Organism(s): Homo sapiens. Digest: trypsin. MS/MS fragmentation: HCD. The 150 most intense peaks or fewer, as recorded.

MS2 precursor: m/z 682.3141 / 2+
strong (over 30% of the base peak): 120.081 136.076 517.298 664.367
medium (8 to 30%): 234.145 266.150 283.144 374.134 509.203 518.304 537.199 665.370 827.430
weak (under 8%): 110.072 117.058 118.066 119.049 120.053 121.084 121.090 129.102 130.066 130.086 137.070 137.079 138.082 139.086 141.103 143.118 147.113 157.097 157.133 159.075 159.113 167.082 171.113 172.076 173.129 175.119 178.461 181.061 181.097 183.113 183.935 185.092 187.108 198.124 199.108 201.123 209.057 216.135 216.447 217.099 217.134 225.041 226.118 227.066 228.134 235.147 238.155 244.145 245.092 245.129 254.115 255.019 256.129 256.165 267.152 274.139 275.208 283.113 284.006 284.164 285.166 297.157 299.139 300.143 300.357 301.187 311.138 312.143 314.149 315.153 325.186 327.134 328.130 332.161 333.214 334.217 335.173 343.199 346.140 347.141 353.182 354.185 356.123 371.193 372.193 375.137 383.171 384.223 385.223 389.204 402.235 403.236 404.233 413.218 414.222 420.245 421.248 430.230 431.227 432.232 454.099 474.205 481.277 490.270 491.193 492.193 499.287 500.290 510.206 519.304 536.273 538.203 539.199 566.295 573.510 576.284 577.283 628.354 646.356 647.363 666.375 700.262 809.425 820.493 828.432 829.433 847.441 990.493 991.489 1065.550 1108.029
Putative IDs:
- [-17.0265]-QDFYYFPSVSK - very high
Mods: cyclisation to pyroglutamate on the N-terminus | Calculated mass: 1362.6132 Da | Intensity explained: 86% | From protein: Metallophosphoesterase domain-containing protein 1 (MPPED1, O15442) | Taxon: Homo sapiens
Labelled peaks:
120.081  F immonium
121.084  F immonium M+1
129.102  y1-H2O
130.086  y1-NH3
136.076  Y immonium
137.079  Y immonium M+1
138.082  Y immonium M+2
147.113  y1
157.097  int(PS-CO)
159.113  int(SV-CO)
167.082  int(PS-H2O)
185.092  int(PS)
187.108  int(SV)
209.057  b2-H2O
216.135  y2-H2O
217.134  int(FP-CO)
227.066  b2
234.145  y2
235.147  y2 M+1
245.129  int(FP)
256.129  int(SVS-H2O)
274.139  int(SVS)
283.144  int(FY-CO)
299.139  int(YY-CO)
300.143  int(YY-CO) M+1
311.138  int(FY)
312.143  int(FY) M+1
314.149  int(FPS-H2O)
315.153  int(FPS-H2O) M+1
327.134  int(YY)
332.161  int(FPS)
333.214  y3
334.217  y3 M+1
346.140  a3
347.141  a3 M+1
356.123  b3-H2O
371.193  int(PSVS)
372.193  int(PSVS) M+1
374.134  b3
375.137  b3 M+1
402.235  y4-H2O
420.245  y4
421.248  y4 M+1
431.227  int(FPSV)
432.232  int(FPSV) M+1
474.205  int(FYY)
499.287  y5-H2O
500.290  y5-H2O M+1
509.203  a4
510.206  a4 M+1
517.298  y5
518.304  y5 M+1
519.304  y5 M+2
537.199  b4
538.203  b4 M+1
646.356  y6-H2O
647.363  y6-H2O M+1
664.367  y6
665.370  y6 M+1
666.375  y6 M+2
700.262  b5
809.425  y7-H2O
827.430  y7
828.432  y7 M+1
829.433  y7 M+2
990.493  y8
991.489  y8 M+1